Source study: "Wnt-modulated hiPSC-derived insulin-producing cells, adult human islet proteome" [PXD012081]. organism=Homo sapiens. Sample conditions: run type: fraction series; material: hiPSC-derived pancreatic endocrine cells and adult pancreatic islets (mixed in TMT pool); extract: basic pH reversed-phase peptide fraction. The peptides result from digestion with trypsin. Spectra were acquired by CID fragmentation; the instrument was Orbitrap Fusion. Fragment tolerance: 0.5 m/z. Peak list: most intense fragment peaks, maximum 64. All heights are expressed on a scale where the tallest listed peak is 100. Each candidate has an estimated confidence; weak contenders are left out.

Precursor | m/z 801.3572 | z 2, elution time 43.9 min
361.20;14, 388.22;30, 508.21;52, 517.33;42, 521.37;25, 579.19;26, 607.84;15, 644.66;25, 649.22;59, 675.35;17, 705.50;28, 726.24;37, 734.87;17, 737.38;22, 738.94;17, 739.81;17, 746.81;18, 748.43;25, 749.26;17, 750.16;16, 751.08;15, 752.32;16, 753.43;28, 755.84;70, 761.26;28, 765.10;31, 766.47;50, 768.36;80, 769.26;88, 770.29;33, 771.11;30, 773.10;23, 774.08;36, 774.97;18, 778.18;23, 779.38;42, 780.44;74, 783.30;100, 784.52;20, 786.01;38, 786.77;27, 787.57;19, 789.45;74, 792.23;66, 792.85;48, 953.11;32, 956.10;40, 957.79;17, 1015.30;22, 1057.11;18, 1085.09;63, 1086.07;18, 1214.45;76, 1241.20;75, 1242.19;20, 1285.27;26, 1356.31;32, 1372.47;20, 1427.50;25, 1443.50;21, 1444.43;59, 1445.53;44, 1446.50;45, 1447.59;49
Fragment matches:
y4	388.22
y5 +E	517.33
y8 +FC(+57.02)E	953.11
y10 +C(+57.02)Q	1241.20
b1 +(+229.16)-M	361.20
b3 +C(+57.02)Q	649.22
b5 +FC(+57.02)	956.10
b6 +E	1085.09
b7 +E	1214.45
b8 +A	1285.27
b9 +A	1356.31
b10 +A	1427.50
b4-18	778.18
precursor-18^2	792.23
b6 iso1	1086.07
y10 iso1	1242.19
Best candidate: (+229.16)-MC(+57.02)QFC(+57.02)EEAAAR
Confidence: high
PTMs: a TMT 6/10/11-plex tag on the N-terminus, carbamidomethylation on C2 and carbamidomethylation on C5
Calculated mass: 1600.6999 Da
Precursor mass error: -0.0 ppm
Share of listed intensity explained: 28%
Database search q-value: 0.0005
Source protein: Phosphatidylinositol 4,5-bisphosphate 3-kinase catalytic subunit delta isoform (PIK3CD, O00329)
Protein's organism: Homo sapiens
Observed mass: 1600.700 Da
Order not fixed by the main ion series: C2-Q3, F4-C5